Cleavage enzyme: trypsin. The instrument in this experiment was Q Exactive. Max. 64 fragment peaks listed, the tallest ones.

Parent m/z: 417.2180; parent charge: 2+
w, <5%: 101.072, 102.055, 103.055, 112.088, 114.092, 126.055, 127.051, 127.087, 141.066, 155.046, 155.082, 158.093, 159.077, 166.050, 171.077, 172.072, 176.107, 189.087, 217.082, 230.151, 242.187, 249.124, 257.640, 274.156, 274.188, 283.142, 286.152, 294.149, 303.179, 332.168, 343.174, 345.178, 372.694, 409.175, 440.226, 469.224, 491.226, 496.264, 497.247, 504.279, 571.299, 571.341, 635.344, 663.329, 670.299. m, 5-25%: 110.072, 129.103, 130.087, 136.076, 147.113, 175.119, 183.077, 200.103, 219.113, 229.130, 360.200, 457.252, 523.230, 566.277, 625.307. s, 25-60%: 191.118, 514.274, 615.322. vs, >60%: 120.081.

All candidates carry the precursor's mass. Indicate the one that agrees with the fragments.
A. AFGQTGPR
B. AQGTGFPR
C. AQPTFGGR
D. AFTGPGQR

D, peptide AFTGPGQR. Ion types: b and y; matched: 3 for A, 2 for B, 2 for C and 9 for D.

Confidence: confident
Matched peaks: 101.07 (imm(Q)), 112.09 (imm(R-NH3)), 120.08 (imm(F)), 127.09 (internal GP-CO), 141.07 (internal TG-H2O), 155.08 (internal GP), 158.09 (y1-NH3), 159.08 (internal TG), 175.12 (y1), 191.12 (a2), 219.11 (b2), 229.13 (y4++), 249.12 (y5-NH3++), 257.64 (y5++), 283.14 (internal PGQ), 286.15 (y2-NH3), 303.18 (y2), 343.17 (y3-NH3), 360.20 (y3), 372.69 (y7-H2O++), 440.23 (y4-NH3), 457.25 (y4), 497.25 (y5-NH3), 514.27 (y5), 615.32 (y6)